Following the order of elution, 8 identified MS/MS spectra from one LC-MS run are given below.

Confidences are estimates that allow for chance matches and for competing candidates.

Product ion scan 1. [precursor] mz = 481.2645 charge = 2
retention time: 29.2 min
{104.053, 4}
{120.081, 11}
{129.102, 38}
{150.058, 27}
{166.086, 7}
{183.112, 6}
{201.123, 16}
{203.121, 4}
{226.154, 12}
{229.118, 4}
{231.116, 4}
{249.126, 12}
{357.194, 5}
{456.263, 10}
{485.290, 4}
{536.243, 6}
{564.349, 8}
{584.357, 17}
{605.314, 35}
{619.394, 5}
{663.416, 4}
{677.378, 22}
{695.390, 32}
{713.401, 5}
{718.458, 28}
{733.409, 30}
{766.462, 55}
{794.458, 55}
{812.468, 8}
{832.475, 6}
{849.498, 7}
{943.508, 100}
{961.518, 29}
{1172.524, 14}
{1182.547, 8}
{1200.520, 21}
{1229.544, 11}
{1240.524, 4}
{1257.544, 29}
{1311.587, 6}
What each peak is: M immonium 104.05, y1 150.06, a2 201.12, b2 229.12, y2-H2O 231.12, y2 249.13, internal-PKM 357.19, internal-PKMV 456.26, internal-KPKM 485.29, b5-H2O 564.35, y5 605.31, b6-H2O 695.39, b6 713.40, y6 733.41, b7-H2O 794.46, b7 812.47, y7 832.48, prec 961.52
ID: EVKPKMVM
Conf.: very high
Modified residues: none | Formula: C42H76N10O11S2 | Share of listed intensity explained: 42% | Order not shown by the fragments: P4-M6

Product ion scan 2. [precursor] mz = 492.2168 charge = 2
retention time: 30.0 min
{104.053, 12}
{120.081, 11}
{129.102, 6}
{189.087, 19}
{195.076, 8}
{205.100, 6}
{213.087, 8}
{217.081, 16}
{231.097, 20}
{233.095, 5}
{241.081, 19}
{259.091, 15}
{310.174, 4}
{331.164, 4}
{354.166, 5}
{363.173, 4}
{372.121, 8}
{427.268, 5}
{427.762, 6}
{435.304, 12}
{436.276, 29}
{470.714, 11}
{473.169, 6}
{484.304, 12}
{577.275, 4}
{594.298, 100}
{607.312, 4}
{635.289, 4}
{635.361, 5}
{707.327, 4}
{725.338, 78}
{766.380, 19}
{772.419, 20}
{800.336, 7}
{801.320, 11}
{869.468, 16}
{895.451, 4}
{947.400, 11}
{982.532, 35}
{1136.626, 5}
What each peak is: M immonium 104.05, F immonium 120.08, internal-MT-CO 205.10, a2 231.10, internal-MT 233.10, b2-H2O 241.08, b2 259.09, y6-H2O++ 354.17, y6++ 363.17, b3-H2O 372.12, b4-H2O 473.17, y5-NH3 577.28, y5 594.30, y6-H2O 707.33, y6 725.34, b7-H2O 800.34, b7-NH3 801.32
ID: EEMTGRNF
Conf.: high
Modified residues: none | Formula: C40H62N12O15S | Share of listed intensity explained: 55% | Protein's organism: Homo sapiens | Order not shown by the fragments: T4-F8

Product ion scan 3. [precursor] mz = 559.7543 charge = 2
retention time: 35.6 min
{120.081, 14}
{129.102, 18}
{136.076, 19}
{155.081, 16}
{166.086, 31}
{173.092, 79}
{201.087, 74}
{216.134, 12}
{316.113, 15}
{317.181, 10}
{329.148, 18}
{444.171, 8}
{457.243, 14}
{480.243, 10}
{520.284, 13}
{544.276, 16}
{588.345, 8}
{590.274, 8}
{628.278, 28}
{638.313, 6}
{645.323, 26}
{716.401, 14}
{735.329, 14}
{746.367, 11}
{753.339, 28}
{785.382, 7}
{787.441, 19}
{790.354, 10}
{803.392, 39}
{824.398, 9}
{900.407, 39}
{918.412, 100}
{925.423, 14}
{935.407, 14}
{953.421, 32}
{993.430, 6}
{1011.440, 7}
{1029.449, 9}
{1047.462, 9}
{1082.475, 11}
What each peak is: F immonium 120.08, Y immonium 136.08, y1 166.09, a2 173.09, b2 201.09, internal-SK 216.13, b3 316.11, internal-TSK 317.18, y2 329.15, y3 457.24, internal-TSKY 480.24, y4 544.28, y5 645.32, y6 746.37, y7-H2O 785.38, b8 790.35, y7 803.39, y8-H2O 900.41, y8 918.41, a9 925.42, b9-H2O 935.41, b9 953.42, y9-H2O 1029.45, y9 1047.46
ID: AEDGTTSKYF
Conf.: very high
Modified residues: none | Formula: C49H71N11O19 | Share of listed intensity explained: 75% | Protein's organism: Homo sapiens | Order not shown by the fragments: none

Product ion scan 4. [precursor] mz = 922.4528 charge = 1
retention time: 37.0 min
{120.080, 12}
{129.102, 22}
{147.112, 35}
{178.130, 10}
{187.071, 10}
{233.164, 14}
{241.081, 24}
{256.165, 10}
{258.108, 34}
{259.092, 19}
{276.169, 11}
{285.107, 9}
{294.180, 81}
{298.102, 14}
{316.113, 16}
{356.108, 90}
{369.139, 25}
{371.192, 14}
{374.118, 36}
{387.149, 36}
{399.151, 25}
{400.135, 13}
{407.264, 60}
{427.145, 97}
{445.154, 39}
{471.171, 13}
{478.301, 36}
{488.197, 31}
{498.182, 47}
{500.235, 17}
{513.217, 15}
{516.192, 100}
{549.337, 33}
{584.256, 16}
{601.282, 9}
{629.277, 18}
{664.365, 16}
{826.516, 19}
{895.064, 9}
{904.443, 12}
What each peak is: F immonium 120.08, y1-H2O 129.10, y1 147.11, internal-DA 187.07, internal-AAL 256.17, internal-DAA 258.11, b2 259.09, y2-H2O 276.17, y2 294.18, internal-EDA-H2O 298.10, internal-EDA 316.11, internal-DAAL 371.19, b3 374.12, internal-EDAA 387.15, y3 407.26, b4-H2O 427.15, b4 445.15, y4 478.30, a5 488.20, b5-H2O 498.18, b5 516.19, y5 549.34, a6 601.28, b6 629.28, y6 664.37, prec-H2O 904.44
ID: EEDAALFK
Conf.: very high
Modified residues: none | Formula: C41H63N9O15 | Share of listed intensity explained: 74% | Protein's organism: Homo sapiens | Order not shown by the fragments: none

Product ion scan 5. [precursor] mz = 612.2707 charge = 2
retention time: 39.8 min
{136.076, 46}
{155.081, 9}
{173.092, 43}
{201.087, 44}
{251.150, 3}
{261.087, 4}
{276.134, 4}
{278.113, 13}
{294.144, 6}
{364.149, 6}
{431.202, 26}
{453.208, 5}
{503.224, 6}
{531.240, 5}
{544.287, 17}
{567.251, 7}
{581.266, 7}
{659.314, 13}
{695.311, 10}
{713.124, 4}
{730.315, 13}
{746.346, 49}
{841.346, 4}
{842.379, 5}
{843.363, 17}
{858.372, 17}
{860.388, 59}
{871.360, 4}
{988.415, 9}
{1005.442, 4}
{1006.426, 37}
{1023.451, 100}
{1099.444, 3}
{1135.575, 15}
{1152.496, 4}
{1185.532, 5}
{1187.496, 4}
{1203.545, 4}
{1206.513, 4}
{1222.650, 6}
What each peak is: Y immonium 136.08, a2 173.09, b2 201.09, internal-LH 251.15, y2-H2O 276.13, internal-YN 278.11, y2 294.14, b3 364.15, y3 431.20, internal-SDLH 453.21, y8-H2O++ 503.22, y4 544.29, y5 659.31, y6 746.35, y7-H2O 842.38, y7-NH3 843.36, y7 860.39, y8-H2O 1005.44, y8-NH3 1006.43, y8 1023.45, y9 1152.50
ID: AEYNSDLHQF
Conf.: very high
Modified residues: none | Formula: C54H74N14O19 | Share of listed intensity explained: 79% | Protein's organism: Homo sapiens | Order not shown by the fragments: Q9-F10

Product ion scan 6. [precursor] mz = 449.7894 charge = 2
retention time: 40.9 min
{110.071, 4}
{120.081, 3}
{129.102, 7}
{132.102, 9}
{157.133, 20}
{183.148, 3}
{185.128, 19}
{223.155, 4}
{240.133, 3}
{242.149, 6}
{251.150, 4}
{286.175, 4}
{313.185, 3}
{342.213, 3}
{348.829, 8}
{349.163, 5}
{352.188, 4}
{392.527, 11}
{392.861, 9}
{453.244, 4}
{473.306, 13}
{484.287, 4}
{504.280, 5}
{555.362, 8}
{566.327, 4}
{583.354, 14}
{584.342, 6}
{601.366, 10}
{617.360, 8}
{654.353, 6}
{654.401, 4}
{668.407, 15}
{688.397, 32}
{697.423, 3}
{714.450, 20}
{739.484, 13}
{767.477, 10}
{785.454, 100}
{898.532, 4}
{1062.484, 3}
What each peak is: y1 132.10, a2 157.13, b2 185.13, internal-ALQ 313.19, internal-KNV 342.21, y4 473.31, internal-LQKN 484.29, y5-NH3 584.34, y5 601.37, b6 668.41, y6-NH3 697.42, y6 714.45, a7 739.48, b7 767.48
ID: LALQKNVI
Conf.: very high
Modified residues: none | Formula: C41H75N11O11 | Share of listed intensity explained: 36% | Order not shown by the fragments: L1-A2, K5-N6

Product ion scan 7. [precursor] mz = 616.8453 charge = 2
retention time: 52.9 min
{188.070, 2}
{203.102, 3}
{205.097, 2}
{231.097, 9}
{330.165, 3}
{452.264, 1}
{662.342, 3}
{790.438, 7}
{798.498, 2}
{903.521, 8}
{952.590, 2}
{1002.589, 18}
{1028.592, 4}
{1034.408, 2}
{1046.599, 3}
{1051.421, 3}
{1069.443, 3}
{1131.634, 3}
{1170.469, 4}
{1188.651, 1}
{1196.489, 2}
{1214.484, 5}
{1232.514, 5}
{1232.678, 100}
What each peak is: a2 203.10, y1 205.10, b2 231.10, b3 330.17, y7++ 452.26, y5 662.34, y6 790.44, y7 903.52, y8 1002.59, b9 1028.59, y9 1131.63, prec 1232.68
ID: TEVLKRLGMW
Conf.: very high
Modified residues: none | Formula: C56H93N15O14S | Share of listed intensity explained: 83% | Protein's organism: Homo sapiens | Order not shown by the fragments: R6-M9

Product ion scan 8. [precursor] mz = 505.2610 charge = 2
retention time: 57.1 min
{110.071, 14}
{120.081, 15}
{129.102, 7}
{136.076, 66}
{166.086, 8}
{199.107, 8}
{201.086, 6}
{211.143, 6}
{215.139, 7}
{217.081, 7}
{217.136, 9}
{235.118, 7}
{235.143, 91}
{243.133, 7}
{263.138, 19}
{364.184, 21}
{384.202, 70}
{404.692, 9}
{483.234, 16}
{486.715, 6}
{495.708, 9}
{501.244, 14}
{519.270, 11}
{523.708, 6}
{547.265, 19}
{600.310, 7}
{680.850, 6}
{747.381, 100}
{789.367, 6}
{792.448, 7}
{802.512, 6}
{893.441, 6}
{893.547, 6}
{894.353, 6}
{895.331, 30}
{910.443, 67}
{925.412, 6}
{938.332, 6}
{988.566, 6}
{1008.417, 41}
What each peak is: H immonium 110.07, F immonium 120.08, Y immonium 136.08, y1 166.09, internal-PT 199.11, internal-HP 235.12, a2 235.14, b2 263.14, y3 364.18, internal-FVH 384.20, y4-H2O 483.23, y4 501.24, internal-YFVH 547.27, y5 600.31, y6 747.38, y7 910.44
ID: VYFVHPTF
Conf.: very high
Modified residues: none | Formula: C52H68N10O11 | Share of listed intensity explained: 71% | Protein's organism: Homo sapiens | Order not shown by the fragments: P6-T7

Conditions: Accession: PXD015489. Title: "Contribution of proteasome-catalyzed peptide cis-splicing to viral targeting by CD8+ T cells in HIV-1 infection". Sample source (organism): Homo sapiens. Recorded for this sample: strain: C8166; material: T cell line cells; treatment: HIV-1 IIIB infection; extract: HLA class I-bound peptides (W6/32 immunoprecipitation). Prep note: protease digestion skipped. MS instrument: Orbitrap Fusion Lumos.